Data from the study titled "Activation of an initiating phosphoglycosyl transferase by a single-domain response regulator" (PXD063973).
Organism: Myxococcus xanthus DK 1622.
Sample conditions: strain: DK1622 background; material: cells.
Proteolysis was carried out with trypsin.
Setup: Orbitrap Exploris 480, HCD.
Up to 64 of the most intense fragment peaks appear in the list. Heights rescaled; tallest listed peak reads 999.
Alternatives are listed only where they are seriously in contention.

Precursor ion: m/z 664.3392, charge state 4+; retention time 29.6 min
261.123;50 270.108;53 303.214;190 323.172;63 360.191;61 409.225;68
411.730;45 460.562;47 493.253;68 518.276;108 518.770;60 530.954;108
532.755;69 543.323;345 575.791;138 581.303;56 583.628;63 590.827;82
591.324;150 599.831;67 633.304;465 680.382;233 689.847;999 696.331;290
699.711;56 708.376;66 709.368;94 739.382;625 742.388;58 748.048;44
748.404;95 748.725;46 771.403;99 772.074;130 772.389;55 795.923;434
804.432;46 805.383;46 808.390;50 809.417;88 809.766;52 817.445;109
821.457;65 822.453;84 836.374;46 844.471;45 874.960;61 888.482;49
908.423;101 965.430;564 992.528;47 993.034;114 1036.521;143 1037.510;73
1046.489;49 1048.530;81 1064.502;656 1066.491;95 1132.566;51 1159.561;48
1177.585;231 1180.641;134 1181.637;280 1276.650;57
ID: [Gln->pyro-Glu]-QEIRGEPDGVLVIDDFAHHPTAVR (0.99)
Mods: cyclisation to pyroglutamate on the N-terminus | Elemental formula: C117H180N34O37 | Calculated monoisotopic mass: 2653.3249 Da | Mass error: +1.1 ppm | Intensity explained: 63% | Residues whose order the peaks leave open: Q1-E6, P7-G9, P20-R24
Annotated peaks: y5 at 543.32 | y6 at 680.38 | y7 at 817.45 | y7 2+ at 409.23 | y8 at 888.48 | y9 2+ at 518.28 | y10 2+ at 575.79 | y11 2+ at 633.30 | y12 2+ at 689.85 | y13 2+ at 739.38 | y13 3+ at 493.25 | y14 2+ at 795.92 | y14 3+ at 530.95 | b6 at 696.33 | b9 at 965.43 | b10 at 1064.50 | b10 2+ at 532.76 | b11 at 1177.59 | b12 at 1276.65 | y10-H2O at 1132.57 | b10-H2O at 1046.49 | int. PDG at 270.11